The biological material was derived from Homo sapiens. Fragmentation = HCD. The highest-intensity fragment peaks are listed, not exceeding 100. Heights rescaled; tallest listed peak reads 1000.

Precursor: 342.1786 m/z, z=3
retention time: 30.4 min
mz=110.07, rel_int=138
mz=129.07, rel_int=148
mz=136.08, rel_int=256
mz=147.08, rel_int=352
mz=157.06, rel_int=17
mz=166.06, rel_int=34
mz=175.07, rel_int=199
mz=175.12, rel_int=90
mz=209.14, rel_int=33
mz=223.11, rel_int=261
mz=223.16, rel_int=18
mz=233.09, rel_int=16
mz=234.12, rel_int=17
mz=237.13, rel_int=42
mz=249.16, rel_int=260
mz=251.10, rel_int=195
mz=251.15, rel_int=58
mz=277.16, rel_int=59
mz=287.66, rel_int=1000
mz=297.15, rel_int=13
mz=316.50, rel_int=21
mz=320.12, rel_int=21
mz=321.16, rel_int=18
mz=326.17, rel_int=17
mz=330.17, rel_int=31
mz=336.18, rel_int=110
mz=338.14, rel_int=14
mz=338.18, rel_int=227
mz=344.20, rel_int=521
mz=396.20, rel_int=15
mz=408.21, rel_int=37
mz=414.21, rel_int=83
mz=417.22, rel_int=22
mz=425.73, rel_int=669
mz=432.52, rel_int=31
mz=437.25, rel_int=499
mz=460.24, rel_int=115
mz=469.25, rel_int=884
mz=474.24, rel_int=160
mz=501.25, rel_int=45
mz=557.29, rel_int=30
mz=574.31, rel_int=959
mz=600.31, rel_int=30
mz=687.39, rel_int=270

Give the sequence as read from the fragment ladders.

The precursor m/z of 342.1786 at charge 3+ translates to a neutral mass of 1023.514 Da.

The y-ion series, read from the C-terminus, with a start of 19.018 (water plus a proton):
y1 175.12: +156.10 = R
y2 338.18: +163.06 = Y
y3 437.25: +99.07 = V
y4 574.31: +137.06 = H
y5 687.39: +113.08 = L/I
End of the y ladder to MH+: 337.13 = a stretch that the mass alone does not identify

Sequence with mass gaps: <gap 337.13>LHVYR. L is written for L/I.

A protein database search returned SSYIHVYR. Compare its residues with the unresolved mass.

The gap of 337.13 is SSY, calculated 337.127.
The whole peptide comes to 1023.514 Da, against 1023.514 measured.

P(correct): 0.99
Identified fragments: 287.66 = y4 2+, 574.31 = y4, 469.25 = y7 2+, 425.73 = y6 2+, 344.20 = y5 2+, 437.25 = y3, 147.08 = a2, 687.39 = y5, 223.11 = internal-SY-CO, 249.16 = internal-YI-CO, 136.08 = imm Y, 338.18 = y2, 175.07 = b2, 251.10 = internal-SY, 110.07 = imm H, 460.24 = y7-H2O 2+, 336.18 = parent-H2O 3+, 175.12 = y1, 414.21 = internal-YIH, 277.16 = internal-YI, 251.15 = internal-IH, 501.25 = internal-SYIH, 237.13 = internal-HV, 209.14 = internal-HV-CO, 557.29 = y4-NH3, 417.22 = y6-NH3 2+, 320.12 = b3-H2O, 223.16 = internal-IH-CO, 321.16 = y2-NH3, 157.06 = b2-H2O, 233.09 = internal-SY-H2O